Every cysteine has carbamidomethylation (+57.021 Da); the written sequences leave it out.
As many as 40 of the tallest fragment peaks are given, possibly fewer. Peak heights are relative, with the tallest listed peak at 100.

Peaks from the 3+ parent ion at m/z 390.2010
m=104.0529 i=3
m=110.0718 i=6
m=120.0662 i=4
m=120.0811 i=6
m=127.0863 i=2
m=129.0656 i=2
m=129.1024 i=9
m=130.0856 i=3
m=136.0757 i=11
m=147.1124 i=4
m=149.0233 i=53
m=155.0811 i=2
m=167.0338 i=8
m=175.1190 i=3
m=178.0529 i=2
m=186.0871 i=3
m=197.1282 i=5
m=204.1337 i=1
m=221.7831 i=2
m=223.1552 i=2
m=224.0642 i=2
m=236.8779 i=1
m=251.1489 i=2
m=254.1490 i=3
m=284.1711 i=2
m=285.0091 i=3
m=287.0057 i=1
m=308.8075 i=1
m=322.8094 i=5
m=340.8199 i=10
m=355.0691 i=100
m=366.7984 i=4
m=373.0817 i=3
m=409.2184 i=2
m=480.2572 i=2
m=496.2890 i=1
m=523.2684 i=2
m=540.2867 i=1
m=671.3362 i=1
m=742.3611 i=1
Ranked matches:
  QLGQAMQQHK: fairly confident, 90%
Chemical formula: C48H81N17O15S
Calculated monoisotopic mass: 1167.5819 Da
Bonds covered: 4 of 9
Annotation:
m=104.0529 i=3 [imm(M)]
m=110.0718 i=6 [imm(H)]
m=120.0662 i=4 [?]
m=120.0811 i=6 [?]
m=127.0863 i=2 [?]
m=129.0656 i=2 [?]
m=129.1024 i=9 [y1-H2O]
m=130.0856 i=3 [y1-NH3]
m=136.0757 i=11 [?]
m=147.1124 i=4 [y1]
m=149.0233 i=53 [?]
m=155.0811 i=2 [?]
m=167.0338 i=8 [?]
m=175.1190 i=3 [?]
m=178.0529 i=2 [?]
m=186.0871 i=3 [?]
m=197.1282 i=5 [?]
m=204.1337 i=1 [?]
m=221.7831 i=2 [?]
m=223.1552 i=2 [?]
m=224.0642 i=2 [?]
m=236.8779 i=1 [?]
m=251.1489 i=2 [?]
m=254.1490 i=3 [?]
m=284.1711 i=2 [y2]
m=285.0091 i=3 [?]
m=287.0057 i=1 [?]
m=308.8075 i=1 [?]
m=322.8094 i=5 [?]
m=340.8199 i=10 [?]
m=355.0691 i=100 [?]
m=366.7984 i=4 [?]
m=373.0817 i=3 [?]
m=409.2184 i=2 [b4-H2O]
m=480.2572 i=2 [b5-H2O]
m=496.2890 i=1 [?]
m=523.2684 i=2 [?]
m=540.2867 i=1 [y4]
m=671.3362 i=1 [?]
m=742.3611 i=1 [y6]

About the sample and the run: Cleaved with trypsin. For these measurements the instrument was Orbitrap Fusion. Fragment m/z values are singly charged equivalents where a charge could be assigned, and as recorded otherwise.